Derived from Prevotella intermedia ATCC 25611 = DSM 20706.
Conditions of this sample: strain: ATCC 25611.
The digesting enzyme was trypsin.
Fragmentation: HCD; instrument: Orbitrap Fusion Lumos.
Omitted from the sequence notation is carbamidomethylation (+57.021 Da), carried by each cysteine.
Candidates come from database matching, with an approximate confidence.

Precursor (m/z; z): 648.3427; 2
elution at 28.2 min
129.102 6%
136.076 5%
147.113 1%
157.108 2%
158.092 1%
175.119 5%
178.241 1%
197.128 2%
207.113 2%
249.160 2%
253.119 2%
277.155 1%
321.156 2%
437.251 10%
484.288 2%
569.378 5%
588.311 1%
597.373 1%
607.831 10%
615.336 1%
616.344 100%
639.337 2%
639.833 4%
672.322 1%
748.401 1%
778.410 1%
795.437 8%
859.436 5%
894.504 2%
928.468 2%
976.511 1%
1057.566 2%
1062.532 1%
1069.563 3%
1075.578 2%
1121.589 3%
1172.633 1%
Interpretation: RVVEIM(+15.99)DVYR - 0.90
Modified residues: oxidation on M6 | Chemical formula: C56H94N16O17S | Calculated monoisotopic mass: 1294.6704 Da | Matched intensity: 79% | Observed mass: 1294.671 Da
Identified fragments: imm. Y = 136.076, y(1)-H2O = 157.108, y(1)-NH3 = 158.092, y(1) = 175.119, y(2)-NH3 = 321.156, y(3) = 437.251, b(4) = 484.288, a(5) = 569.378, b(5) = 597.373, precursor-CH4SO^2 = 616.344, precursor-H2O^2 = 639.337, precursor-NH3^2 = 639.833, y(6)-CH4SO = 748.401, b(7)-CH4SO = 795.437, b(7) = 859.436, b(8)-CH4SO = 894.504, y(8)-CH4SO = 976.511, b(9)-CH4SO = 1057.566, y(9)-CH4SO = 1075.578